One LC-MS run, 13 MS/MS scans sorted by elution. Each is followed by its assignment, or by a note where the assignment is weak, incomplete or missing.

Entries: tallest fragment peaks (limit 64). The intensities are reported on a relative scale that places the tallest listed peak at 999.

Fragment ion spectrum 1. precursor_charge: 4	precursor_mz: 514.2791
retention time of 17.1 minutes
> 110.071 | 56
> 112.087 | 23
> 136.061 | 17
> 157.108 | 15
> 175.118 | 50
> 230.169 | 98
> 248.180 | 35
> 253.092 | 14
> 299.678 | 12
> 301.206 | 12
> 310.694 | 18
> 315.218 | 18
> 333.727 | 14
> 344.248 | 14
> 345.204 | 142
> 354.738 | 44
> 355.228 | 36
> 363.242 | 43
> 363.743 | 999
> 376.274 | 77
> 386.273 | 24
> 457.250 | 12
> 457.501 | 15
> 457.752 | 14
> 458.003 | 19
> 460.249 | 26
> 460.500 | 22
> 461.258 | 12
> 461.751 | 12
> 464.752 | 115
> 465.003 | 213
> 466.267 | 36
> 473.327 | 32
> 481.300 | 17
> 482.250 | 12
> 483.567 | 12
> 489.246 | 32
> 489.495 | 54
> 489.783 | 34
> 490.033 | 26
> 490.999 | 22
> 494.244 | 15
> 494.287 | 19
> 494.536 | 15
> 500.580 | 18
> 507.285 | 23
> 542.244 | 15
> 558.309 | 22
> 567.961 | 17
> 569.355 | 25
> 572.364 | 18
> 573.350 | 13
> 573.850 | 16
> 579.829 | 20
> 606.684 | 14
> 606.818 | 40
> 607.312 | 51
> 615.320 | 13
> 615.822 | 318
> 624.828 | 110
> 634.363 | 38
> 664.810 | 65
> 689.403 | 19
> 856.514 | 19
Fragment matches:
- imm. H, 110.071
- imm. R-NH3, 112.087
- y1-H2O, 157.108
- y1, 175.118
- intact tag, 230.169
- b3^2, 310.694
- y3^2, 315.218
- b4-H3PO4^2, 345.204
- y4-NH3^2, 355.228
- y4^2, 363.743
- b1, 386.273
- precursor-H3PO4^4, 489.783
- precursor-H3PO4^4 isotope, 490.033
- internal PSLED, 542.244
- b8-H3PO4^2, 558.309
- b9-H3PO4^2, 615.822
- y9^2, 634.363
- b9^2, 664.810
- b4-H3PO4, 689.403
Rank 1: [TMT6plex]-RPHS[Phospho]PSLEDPPK[TMT6plex]R 99%

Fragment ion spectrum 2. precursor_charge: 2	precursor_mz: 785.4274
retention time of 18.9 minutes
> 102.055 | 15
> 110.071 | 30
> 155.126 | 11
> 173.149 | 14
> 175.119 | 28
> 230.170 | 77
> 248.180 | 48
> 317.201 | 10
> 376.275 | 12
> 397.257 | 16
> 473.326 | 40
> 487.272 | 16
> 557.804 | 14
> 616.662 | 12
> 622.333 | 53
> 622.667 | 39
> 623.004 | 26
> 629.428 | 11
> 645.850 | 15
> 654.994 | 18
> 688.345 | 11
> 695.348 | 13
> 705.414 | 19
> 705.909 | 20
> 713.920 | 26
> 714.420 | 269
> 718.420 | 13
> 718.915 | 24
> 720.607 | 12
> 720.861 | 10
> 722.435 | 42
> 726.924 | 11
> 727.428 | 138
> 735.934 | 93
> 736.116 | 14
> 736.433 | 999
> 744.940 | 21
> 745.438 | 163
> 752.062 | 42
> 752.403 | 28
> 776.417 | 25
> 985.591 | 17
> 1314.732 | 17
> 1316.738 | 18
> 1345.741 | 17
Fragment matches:
- imm. E, 102.055
- intact tag, 230.170
- b1, 317.201
- y1, 376.275
- y2, 473.326
- b3-H3PO4, 487.272
- y3, 629.428
- precursor-H3PO4^2, 736.433
- precursor-H2O^2, 776.417
- y6, 985.591
Rank 1: [TMT6plex]-STS[Phospho]LNERPK[TMT6plex] 55%; alternatively [TMT6plex]-ST[Phospho]SLNERPK[TMT6plex] 35%

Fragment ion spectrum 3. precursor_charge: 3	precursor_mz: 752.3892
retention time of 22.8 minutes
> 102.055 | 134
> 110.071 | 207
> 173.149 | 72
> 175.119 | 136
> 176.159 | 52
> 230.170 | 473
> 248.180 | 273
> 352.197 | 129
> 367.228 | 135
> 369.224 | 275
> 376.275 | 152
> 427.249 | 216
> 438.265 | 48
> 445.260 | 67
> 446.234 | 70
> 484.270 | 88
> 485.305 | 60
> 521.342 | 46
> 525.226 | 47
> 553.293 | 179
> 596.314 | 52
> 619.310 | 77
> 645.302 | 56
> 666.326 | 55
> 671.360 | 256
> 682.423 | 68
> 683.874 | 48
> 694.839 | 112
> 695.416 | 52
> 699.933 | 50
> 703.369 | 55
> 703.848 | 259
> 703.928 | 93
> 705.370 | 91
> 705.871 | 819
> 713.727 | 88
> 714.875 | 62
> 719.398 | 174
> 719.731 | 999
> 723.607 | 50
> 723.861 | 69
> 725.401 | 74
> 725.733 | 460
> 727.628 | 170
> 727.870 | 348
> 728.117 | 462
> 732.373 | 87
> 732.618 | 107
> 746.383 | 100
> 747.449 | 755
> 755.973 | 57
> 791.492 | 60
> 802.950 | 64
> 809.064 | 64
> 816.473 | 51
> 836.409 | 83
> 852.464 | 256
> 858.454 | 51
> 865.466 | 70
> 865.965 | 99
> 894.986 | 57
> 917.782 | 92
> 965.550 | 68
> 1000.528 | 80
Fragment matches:
- imm. H, 110.071
- y1, 175.119
- intact tag, 230.170
- y3-NH3, 352.197
- b1, 367.228
- y3, 369.224
- b2, 438.265
- b3, 553.293
- b9^2, 671.360
- b10-H3PO4^2, 705.871
- precursor-H3PO4^3, 719.731
- precursor-H2O^3, 746.383
- y7, 747.449
- y14-H3PO4^2, 802.950
- y8-H3PO4, 816.473
- b14-H3PO4^2, 894.986
Rank 1: [TMT6plex]-HADTGTGK[TMT6plex]DS[Phospho]PPAIPPR 90%

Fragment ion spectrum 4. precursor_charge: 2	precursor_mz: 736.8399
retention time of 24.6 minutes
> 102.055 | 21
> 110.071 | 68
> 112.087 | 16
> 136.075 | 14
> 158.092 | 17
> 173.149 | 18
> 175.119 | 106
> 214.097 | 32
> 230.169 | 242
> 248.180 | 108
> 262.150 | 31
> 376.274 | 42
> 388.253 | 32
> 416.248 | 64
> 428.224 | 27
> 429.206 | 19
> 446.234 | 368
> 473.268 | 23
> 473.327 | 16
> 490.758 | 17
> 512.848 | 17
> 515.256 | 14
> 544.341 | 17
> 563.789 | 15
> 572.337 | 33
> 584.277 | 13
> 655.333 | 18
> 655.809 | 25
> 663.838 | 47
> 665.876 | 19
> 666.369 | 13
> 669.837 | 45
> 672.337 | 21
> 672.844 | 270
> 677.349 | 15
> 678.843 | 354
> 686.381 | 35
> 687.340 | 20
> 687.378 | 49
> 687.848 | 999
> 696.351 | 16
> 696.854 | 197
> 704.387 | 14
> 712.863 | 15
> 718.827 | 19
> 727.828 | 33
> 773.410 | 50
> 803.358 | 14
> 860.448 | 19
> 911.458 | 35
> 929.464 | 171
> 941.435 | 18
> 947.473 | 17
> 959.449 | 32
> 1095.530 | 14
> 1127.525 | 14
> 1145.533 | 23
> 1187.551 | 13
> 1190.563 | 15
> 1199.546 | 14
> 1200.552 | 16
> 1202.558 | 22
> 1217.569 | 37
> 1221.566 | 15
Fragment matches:
- imm. R-NH3, 112.087
- y1-NH3, 158.092
- y1, 175.119
- intact tag, 230.169
- y2, 262.150
- a1, 388.253
- b1, 416.248
- y4-H2O, 428.224
- y4-NH3, 429.206
- y4, 446.234
- b2, 473.268
- y5-H3PO4, 515.256
- a3, 544.341
- b3, 572.337
- b4, 686.381
- precursor-H3PO4^2, 687.848
- precursor-H2O^2, 727.828
- b5, 773.410
- y8-H3PO4, 803.358
- b6, 860.448
- b7-H3PO4, 929.464
- y10-H3PO4, 959.449
Rank 1: [TMT6plex]-WGVNSSS[Phospho]PSSR 98%

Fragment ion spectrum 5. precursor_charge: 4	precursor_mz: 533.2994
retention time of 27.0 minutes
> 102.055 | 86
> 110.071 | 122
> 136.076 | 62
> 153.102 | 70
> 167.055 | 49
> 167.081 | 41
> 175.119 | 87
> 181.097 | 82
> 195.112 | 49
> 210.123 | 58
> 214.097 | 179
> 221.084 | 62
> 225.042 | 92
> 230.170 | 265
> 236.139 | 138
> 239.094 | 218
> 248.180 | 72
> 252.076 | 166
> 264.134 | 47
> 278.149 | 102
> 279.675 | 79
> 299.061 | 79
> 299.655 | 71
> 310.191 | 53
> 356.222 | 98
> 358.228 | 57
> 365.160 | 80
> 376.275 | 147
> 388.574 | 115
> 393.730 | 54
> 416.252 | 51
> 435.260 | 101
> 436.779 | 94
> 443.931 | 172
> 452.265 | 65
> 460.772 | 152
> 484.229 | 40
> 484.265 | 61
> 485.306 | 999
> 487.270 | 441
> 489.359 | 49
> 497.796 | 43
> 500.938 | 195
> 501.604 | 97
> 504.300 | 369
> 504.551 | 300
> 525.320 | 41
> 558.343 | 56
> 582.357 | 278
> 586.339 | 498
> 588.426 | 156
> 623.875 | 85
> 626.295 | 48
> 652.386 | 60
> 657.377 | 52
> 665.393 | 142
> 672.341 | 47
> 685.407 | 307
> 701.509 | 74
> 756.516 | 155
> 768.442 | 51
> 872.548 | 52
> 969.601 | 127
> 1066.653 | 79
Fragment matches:
- imm. E, 102.055
- y1, 175.119
- internal PP, 195.112
- intact tag, 230.170
- y8^3, 356.222
- b1, 358.228
- y9^3, 388.574
- y6^2, 436.779
- y7^2, 485.306
- b2, 487.270
- y8-NH3^2, 525.320
- a3, 558.343
- y9^2, 582.357
- b3, 586.339
- y10-H3PO4^2, 623.875
- b4, 685.407
- b5-H2O, 768.442
- y6, 872.548
- y7, 969.601
- y8, 1066.653
Rank 1: [TMT6plex]-QEVVTT[Phospho]PPPPSVGK[TMT6plex]R 98%

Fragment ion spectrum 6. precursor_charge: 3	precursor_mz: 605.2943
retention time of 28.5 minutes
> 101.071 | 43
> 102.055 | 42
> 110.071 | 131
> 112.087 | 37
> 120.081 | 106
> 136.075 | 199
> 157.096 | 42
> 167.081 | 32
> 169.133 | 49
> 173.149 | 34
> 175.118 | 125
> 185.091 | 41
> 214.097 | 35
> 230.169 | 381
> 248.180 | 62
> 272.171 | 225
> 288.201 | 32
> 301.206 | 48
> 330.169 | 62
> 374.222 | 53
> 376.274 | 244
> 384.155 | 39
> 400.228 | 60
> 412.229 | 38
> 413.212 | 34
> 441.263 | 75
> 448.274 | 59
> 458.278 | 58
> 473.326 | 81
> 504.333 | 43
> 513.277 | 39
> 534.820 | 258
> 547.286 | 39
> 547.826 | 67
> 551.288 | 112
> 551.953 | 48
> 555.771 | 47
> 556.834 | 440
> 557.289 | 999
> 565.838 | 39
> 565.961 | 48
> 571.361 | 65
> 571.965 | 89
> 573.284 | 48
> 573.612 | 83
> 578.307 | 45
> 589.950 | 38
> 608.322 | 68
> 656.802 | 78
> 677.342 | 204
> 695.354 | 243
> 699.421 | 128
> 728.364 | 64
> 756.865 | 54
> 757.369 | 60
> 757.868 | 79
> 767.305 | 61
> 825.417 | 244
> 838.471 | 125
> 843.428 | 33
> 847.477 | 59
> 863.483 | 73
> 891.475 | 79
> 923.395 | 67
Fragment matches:
- imm. Q, 101.071
- imm. R-NH3, 112.087
- imm. F, 120.081
- y1, 175.118
- intact tag, 230.169
- y2, 272.171
- b2, 374.222
- y4-H3PO4, 412.229
- y8-H3PO4^2, 413.212
- y5-H3PO4, 513.277
- b4, 608.322
- b5-H2O, 677.342
- b5, 695.354
- y7-H3PO4, 728.364
- y8-H3PO4, 825.417
- a7, 863.483
- b7, 891.475
- y8, 923.395
Rank 1: [TMT6plex]-SGFSSPVPSQTAS[Phospho]PR 90%; alternatively [TMT6plex]-SGFSSPVPSQT[Phospho]ASPR 5%

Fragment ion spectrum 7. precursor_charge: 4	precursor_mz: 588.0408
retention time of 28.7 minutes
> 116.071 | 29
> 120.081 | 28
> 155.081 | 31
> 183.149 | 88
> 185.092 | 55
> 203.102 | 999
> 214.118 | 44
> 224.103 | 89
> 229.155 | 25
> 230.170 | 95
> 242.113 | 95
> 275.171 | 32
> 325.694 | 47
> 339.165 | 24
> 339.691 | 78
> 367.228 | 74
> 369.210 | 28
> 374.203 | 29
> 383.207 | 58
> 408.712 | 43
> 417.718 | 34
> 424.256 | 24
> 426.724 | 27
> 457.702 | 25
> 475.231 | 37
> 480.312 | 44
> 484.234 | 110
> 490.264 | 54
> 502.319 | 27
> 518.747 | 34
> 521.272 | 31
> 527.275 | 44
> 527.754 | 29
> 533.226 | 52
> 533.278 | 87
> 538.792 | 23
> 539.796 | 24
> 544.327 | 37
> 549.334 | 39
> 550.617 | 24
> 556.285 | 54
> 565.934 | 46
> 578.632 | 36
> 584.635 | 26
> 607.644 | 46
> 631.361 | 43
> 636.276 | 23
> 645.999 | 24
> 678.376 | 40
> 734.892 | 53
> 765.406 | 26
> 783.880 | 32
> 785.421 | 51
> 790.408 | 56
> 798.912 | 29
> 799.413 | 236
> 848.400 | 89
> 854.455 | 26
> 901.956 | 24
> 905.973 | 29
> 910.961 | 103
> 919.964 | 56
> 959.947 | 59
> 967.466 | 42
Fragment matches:
- internal PG, 155.081
- y2-H2O, 185.092
- y2, 203.102
- internal PGS-H2O, 224.103
- intact tag, 230.170
- internal PGS, 242.113
- b3-H3PO4^2, 275.171
- internal PGSP, 339.165
- b4-H3PO4^2, 339.691
- b1, 367.228
- b5-H3PO4^2, 383.207
- b6-H3PO4^2, 426.724
- b2, 480.312
- b7-H3PO4^2, 484.234
- internal SGK[TMT6plex], 502.319
- b8-H3PO4^2, 527.754
- b7^2, 533.226
- internal GK[TMT6plex]E, 544.327
- b3-H3PO4, 549.334
- b11^3, 565.934
- internal SGK[TMT6plex]E, 631.361
- b4-H3PO4, 678.376
- b10-H3PO4^2, 734.892
- b5-H3PO4, 765.406
- b10^2, 783.880
- b11-H3PO4^2, 799.413
- b11^2, 848.400
- b14-H3PO4^2, 919.964
- b14-H2O^2, 959.947
- b7-H3PO4, 967.466
Rank 1: [TMT6plex]-HLS[Phospho]ESSDSGK[TMT6plex]EPGSPLPS 98%

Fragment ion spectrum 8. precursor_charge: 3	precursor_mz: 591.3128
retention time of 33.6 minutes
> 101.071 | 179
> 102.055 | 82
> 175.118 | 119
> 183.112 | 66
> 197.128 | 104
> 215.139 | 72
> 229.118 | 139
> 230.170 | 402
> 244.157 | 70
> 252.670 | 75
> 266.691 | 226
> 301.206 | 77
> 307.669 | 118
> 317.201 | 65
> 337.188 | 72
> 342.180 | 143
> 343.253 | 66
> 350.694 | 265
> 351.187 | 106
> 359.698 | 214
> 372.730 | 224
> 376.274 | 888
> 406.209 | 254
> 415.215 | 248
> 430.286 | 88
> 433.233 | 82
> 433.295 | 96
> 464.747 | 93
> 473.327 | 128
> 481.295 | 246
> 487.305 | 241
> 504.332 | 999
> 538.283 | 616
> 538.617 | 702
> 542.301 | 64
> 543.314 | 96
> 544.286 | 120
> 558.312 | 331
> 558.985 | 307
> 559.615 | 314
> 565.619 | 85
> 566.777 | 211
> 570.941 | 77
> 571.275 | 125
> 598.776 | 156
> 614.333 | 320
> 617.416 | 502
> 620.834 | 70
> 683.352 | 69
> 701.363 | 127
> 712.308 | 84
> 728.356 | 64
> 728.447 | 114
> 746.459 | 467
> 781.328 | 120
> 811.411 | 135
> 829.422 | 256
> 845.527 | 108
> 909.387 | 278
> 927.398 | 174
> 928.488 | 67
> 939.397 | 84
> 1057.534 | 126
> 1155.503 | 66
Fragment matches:
- imm. Q, 101.071
- imm. E, 102.055
- internal VE, 229.118
- intact tag, 230.170
- y2-NH3^2, 244.157
- y2^2, 252.670
- b1, 317.201
- y1, 376.274
- b2, 430.286
- y2, 504.332
- b4-H3PO4, 614.333
- y3, 617.416
- b5-H3PO4, 701.363
- b4, 712.308
- y4-H2O, 728.447
- y4, 746.459
- b5-H2O, 781.328
- b6-H3PO4, 829.422
- y5, 845.527
- b6-H2O, 909.387
- b6, 927.398
- b7-H3PO4, 928.488
- b8-H3PO4, 1057.534
- b8, 1155.503
Rank 1: [TMT6plex]-SIS[Phospho]DSQVEIQK[TMT6plex] 99%

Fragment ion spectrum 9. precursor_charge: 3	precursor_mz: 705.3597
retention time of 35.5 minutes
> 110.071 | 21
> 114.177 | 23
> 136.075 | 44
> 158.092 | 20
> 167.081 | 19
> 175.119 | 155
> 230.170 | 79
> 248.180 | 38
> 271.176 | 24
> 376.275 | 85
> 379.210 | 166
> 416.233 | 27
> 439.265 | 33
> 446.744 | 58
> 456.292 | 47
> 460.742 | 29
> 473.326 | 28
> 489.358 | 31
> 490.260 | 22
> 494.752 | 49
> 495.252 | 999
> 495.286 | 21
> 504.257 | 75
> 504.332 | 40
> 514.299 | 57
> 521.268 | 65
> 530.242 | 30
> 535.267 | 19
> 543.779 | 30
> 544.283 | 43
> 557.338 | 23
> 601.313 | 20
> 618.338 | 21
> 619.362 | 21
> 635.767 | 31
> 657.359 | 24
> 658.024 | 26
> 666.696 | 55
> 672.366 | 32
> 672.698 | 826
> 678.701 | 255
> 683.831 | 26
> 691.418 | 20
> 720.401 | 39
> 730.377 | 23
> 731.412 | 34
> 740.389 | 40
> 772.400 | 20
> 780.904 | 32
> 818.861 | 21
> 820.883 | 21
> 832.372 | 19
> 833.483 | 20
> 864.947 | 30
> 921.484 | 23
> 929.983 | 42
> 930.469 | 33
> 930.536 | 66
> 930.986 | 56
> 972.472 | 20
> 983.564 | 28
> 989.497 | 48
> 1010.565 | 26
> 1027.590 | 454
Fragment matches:
- imm. Y, 136.075
- y1-NH3, 158.092
- y1, 175.119
- intact tag, 230.170
- y2-NH3, 271.176
- b6^2, 379.210
- b2, 416.233
- y4-NH3, 439.265
- y4, 456.292
- b7^2, 460.742
- b8-H3PO4^2, 495.252
- y9^2, 514.299
- b9-H3PO4^2, 543.779
- y5, 557.338
- b5, 601.313
- precursor-H3PO4^3, 672.698
- y6, 720.401
- b12-H3PO4^2, 730.377
- b6-NH3, 740.389
- b13-H3PO4^2, 780.904
- b13-H2O^2, 820.883
- y7, 833.483
- b15-H3PO4^2, 864.947
- b16-H3PO4^2, 921.484
- y8, 930.536
- b8-H3PO4, 989.497
- y9-NH3, 1010.565
- y9, 1027.590
Rank 1: [TMT6plex]-GEGAGRYS[Phospho]PPLYTPALR 99%

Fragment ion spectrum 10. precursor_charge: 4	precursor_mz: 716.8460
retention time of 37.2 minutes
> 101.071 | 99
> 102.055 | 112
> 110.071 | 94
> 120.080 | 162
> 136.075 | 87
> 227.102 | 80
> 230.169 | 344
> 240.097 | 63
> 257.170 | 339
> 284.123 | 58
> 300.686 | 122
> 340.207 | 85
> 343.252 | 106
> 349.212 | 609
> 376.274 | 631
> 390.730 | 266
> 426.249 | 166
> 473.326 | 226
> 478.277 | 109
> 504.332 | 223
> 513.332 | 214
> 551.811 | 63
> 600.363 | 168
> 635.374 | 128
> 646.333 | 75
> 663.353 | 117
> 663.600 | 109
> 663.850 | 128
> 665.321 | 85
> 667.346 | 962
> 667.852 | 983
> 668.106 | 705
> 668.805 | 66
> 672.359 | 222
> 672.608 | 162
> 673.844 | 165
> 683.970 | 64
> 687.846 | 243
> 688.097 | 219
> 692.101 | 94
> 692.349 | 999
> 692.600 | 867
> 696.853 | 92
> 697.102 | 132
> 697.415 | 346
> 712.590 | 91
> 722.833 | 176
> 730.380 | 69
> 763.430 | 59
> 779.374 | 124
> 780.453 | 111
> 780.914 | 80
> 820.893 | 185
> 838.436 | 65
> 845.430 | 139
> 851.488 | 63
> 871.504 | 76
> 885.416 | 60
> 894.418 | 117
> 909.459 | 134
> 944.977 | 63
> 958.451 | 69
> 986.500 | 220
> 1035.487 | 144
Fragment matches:
- imm. Q, 101.071
- imm. E, 102.055
- imm. H, 110.071
- imm. F, 120.080
- intact tag, 230.169
- y2^2, 257.170
- y3^2, 300.686
- y4-H2O^2, 340.207
- b1, 343.252
- y4^2, 349.212
- y1, 376.274
- y5-H3PO4^2, 390.730
- y6-H3PO4^2, 426.249
- b8-H3PO4^2, 478.277
- y2, 513.332
- b9-H3PO4^2, 551.811
- y3, 600.363
- b10^2, 665.321
- b11-H3PO4^2, 673.844
- precursor-H3PO4^4, 692.349
- precursor-H3PO4^4 isotope, 692.600
- y4, 697.415
- precursor-NH3^4, 712.590
- b11^2, 722.833
- b12-H3PO4^2, 730.380
- b12^2, 779.374
- y5-H3PO4, 780.453
- b13-H3PO4^2, 780.914
- b13-H2O^2, 820.893
- b14-H3PO4^2, 845.430
- y6-H3PO4, 851.488
- b14-H2O^2, 885.416
- b14^2, 894.418
- b15-H3PO4^2, 909.459
- b16-H3PO4^2, 944.977
- b15^2, 958.451
- b17-H3PO4^2, 1035.487
Rank 1: [TMT6plex]-LS[Phospho]GTAARSFEDLTEQAT[Phospho]PSHK[TMT6plex] 45%; alternatively [TMT6plex]-LSGTAARS[Phospho]FEDLTEQAT[Phospho]PSHK[TMT6plex] 30%; alternatively [TMT6plex]-LSGT[Phospho]AARSFEDLTEQAT[Phospho]PSHK[TMT6plex] 20%

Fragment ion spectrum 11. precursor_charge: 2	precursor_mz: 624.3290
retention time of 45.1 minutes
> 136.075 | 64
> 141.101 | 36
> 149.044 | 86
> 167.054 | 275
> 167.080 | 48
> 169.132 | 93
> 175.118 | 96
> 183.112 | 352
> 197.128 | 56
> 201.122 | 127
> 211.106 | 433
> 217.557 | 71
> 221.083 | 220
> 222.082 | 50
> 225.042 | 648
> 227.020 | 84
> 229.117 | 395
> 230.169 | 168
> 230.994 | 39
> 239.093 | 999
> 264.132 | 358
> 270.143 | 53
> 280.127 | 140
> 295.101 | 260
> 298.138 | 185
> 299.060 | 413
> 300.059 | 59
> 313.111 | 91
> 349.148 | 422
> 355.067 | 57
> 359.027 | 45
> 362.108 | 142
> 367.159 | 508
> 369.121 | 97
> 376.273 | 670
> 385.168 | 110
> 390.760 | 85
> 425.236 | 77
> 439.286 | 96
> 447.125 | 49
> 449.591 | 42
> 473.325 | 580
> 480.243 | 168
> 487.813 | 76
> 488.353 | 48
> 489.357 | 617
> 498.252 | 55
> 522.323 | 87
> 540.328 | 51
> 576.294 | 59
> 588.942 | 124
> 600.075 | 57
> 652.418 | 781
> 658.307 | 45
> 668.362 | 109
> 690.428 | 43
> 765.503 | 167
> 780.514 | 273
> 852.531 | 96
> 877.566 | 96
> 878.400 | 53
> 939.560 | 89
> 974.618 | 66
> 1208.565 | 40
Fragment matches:
- imm. Y, 136.075
- b2-H3PO4, 211.106
- intact tag, 230.169
- b3-H3PO4, 298.138
- y1, 376.273
- b4-H3PO4, 385.168
- y2, 489.357
- b5-H3PO4, 498.252
- y3, 652.418
- y4, 765.503
- y5, 852.531
- y6, 939.560
Rank 1: [Acetyl]-S[Phospho]VSSLYLK[TMT6plex] 50%; alternatively [Acetyl]-SVS[Phospho]SLYLK[TMT6plex] 45%

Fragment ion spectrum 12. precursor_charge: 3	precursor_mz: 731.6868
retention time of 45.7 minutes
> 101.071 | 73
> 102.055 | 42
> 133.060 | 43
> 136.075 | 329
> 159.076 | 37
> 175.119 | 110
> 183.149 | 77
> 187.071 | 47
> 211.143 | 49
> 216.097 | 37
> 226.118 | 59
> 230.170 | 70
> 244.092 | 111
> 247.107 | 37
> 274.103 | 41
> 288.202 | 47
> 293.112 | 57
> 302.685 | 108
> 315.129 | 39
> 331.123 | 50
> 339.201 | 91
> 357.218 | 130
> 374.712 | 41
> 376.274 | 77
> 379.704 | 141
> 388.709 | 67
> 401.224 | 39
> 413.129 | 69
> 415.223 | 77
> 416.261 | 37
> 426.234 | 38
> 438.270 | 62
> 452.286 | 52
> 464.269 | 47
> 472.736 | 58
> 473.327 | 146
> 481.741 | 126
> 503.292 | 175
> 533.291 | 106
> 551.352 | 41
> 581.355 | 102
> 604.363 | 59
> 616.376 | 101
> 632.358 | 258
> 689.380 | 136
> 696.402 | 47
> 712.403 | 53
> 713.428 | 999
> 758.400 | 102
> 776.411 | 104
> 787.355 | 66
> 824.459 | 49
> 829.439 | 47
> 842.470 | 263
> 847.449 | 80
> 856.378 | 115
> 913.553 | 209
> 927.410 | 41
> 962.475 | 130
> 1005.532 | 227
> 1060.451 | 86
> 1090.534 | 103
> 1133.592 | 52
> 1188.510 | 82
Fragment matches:
- imm. Q, 101.071
- imm. E, 102.055
- imm. Y, 136.075
- internal SA, 159.076
- y1, 175.119
- internal PL-CO, 183.149
- internal AD, 187.071
- internal PL, 211.143
- internal SQ, 216.097
- intact tag, 230.170
- internal DQ, 244.092
- internal SAD, 274.103
- y2, 288.202
- internal YE, 293.112
- internal ADQ, 315.129
- internal GSAD, 331.123
- y6^2, 357.218
- y3, 416.261
- internal PLSQ, 426.234
- b2, 464.269
- y4, 503.292
- b3-H3PO4, 533.291
- y5, 616.376
- b4-H3PO4, 632.358
- b5-H3PO4, 689.380
- y6-NH3, 696.402
- y6, 713.428
- b6-H3PO4, 776.411
- b5, 787.355
- y7-H2O, 824.459
- y7, 842.470
- b7-H3PO4, 847.449
- b6-H2O, 856.378
- b7-H2O, 927.410
- b8-H3PO4, 962.475
- y8, 1005.532
- b8, 1060.451
- b9-H3PO4, 1090.534
- y9, 1133.592
- b9, 1188.510
Rank 1: [TMT6plex]-SFS[Phospho]VGSADQYEPLSQIR 95%

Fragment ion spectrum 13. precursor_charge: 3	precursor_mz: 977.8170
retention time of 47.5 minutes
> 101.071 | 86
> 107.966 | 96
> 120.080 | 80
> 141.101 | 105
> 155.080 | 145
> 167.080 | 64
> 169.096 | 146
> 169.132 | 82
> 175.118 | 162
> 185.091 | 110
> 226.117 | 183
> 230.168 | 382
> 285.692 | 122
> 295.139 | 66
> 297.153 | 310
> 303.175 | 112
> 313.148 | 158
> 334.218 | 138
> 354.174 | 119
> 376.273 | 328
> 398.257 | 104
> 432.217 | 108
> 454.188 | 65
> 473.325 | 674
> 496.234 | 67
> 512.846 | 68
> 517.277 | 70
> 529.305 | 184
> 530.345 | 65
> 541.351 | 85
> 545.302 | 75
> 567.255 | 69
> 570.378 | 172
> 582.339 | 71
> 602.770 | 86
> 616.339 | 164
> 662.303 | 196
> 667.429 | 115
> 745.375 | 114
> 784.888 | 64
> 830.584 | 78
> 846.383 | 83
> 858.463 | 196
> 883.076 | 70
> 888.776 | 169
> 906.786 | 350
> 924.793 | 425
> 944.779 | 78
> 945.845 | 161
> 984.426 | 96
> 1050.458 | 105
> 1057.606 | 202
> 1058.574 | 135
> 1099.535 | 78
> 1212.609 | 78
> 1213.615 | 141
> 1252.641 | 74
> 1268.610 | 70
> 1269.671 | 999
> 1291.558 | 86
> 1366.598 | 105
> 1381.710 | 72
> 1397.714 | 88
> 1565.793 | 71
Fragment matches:
- imm. Q, 101.071
- y1, 175.118
- internal GPA, 226.117
- intact tag, 230.168
- internal PNT-H2O, 295.139
- internal PAQ, 297.153
- y2, 303.175
- internal PNT, 313.148
- internal GPAQ, 354.174
- b2-H3PO4, 398.257
- y3, 432.217
- b2, 496.234
- y4, 545.302
- b4-H3PO4, 582.339
- y5, 616.339
- b4-H2O, 662.303
- y6, 745.375
- b6-H2O, 846.383
- y7, 858.463
- b8, 1050.458
- y9, 1058.574
- y11-NH3, 1252.641
- b12-H3PO4, 1268.610
- y11, 1269.671
- b11-H2O, 1291.558
- b12, 1366.598
- y12, 1397.714
Rank 1: [TMT6plex]-VS[Phospho]PSPSGETASGPAQPNTVLEALEQR 98%

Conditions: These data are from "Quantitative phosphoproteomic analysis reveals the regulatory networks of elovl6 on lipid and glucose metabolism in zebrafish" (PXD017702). The specimen is from Danio rerio. Liver lysis in 8 M urea, trypsin digestion, TMT labelling and pooling, high-pH reverse-phase fractionation into 6 fractions, IMAC phosphopeptide enrichment; nanoLC (EASY-nLC 1000) Q Exactive Plus DDA, HCD. Conditions of this sample: material: liver; extract: IMAC phosphopeptide enrichment; tmt mix: wild type and elovl6 knockout livers. Proteolytic enzyme: trypsin. Acquired on Q Exactive Plus with HCD.